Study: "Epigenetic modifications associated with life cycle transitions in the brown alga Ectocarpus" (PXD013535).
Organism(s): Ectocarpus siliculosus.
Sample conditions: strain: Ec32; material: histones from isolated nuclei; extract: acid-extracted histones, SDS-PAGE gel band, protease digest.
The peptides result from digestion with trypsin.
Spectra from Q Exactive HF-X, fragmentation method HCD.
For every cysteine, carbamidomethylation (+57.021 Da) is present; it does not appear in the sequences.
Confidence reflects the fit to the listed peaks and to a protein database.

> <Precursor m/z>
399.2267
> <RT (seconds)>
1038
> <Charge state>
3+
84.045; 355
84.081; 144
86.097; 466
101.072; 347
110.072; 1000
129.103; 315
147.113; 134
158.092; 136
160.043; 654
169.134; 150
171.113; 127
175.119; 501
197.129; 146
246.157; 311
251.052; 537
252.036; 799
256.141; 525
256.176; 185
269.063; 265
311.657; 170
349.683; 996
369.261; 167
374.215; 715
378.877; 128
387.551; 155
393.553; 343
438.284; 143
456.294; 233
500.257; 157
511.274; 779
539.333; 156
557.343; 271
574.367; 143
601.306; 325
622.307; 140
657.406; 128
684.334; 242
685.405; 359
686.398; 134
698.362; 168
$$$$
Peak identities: 175.119 = y1+ +R | 246.157 = y2+ +A | 374.215 = y3+ +Q | 511.274 = y4+ +H | 256.141 = y4++ | 256.176 = b2+ +RV | 369.261 = b3+ +L | 456.294 = b4+ +S | 557.343 = b5+ +T | 685.405 = b6+ +Q | 158.092 = y1-NH3+ | 622.307 = y5-NH3+ | 311.657 = y5-NH3++ | 438.284 = b4-H2O+ | 539.333 = b5-H2O+ | 657.406 = a6+ | 393.553 = parent-NH3+++ | 84.045 = imm Q-NH3 | 86.097 = imm L/I | 101.072 = imm Q | 110.072 = imm H
Rank 1: RVLSTQHQAR, very strong
Mods: none | Calculated mass: 1194.6582 Da | Precursor error: +0.1 ppm | Explained intensity: 57% | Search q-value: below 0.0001 | Protein's organism: Ectocarpus siliculosus | Precursor neutral mass: 1194.658 Da | Residues whose order the peaks leave open: R1-V2